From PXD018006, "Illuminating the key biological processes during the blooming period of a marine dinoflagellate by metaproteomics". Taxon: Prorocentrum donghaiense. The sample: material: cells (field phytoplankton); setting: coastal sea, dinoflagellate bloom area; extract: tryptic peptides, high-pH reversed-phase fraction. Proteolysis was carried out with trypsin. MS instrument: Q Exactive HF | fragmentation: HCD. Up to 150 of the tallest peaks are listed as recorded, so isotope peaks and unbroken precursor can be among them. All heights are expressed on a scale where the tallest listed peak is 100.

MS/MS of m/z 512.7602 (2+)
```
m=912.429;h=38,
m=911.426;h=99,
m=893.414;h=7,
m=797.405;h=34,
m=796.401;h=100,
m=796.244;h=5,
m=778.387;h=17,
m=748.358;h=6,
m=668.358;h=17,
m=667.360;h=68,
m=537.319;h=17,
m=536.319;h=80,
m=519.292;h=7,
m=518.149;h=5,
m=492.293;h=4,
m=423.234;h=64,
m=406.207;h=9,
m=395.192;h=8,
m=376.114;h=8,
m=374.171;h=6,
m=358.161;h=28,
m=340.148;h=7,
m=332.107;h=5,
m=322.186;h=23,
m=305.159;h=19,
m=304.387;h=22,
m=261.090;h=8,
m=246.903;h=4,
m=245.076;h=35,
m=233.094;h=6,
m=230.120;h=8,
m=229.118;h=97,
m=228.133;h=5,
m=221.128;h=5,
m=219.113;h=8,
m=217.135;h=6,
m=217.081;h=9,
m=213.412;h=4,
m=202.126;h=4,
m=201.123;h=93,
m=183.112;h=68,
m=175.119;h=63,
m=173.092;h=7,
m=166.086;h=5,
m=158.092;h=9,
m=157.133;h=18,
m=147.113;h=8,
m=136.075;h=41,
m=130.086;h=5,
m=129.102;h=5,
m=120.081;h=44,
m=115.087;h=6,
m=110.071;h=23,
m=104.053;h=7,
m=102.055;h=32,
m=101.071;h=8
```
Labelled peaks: 102.055 imm E, 104.053 imm M, 120.081 imm F, 158.092 y1-NH3, 175.119 y1, 201.123 a2, 202.126 a2 13C, 217.081 int. DE-CO, 229.118 b2, 230.120 b2 13C, 233.094 int. EM-CO, 245.076 int. DE, 261.090 int. EM, 305.159 y2-NH3, 322.186 y2, 340.148 b3-H2O, 358.161 b3, 374.171 int. EML, 376.114 int. DEM, 406.207 y3-NH3, 423.234 y3, 519.292 y4-NH3, 536.319 y4, 537.319 y4 13C, 667.360 y5, 668.358 y5 13C, 778.387 y6-H2O, 796.401 y6, 797.405 y6 13C, 893.414 y7-H2O, 911.426 y7, 912.429 y7 13C
Proposed peptide: LDEMLTFR (prob. 99%)
Formula: C45H73N11O14S
Calculated monoisotopic mass: 1023.5059 Da
Precursor error: -0.1 ppm
Intensity explained: 79%
Cleavages seen: 7 of 7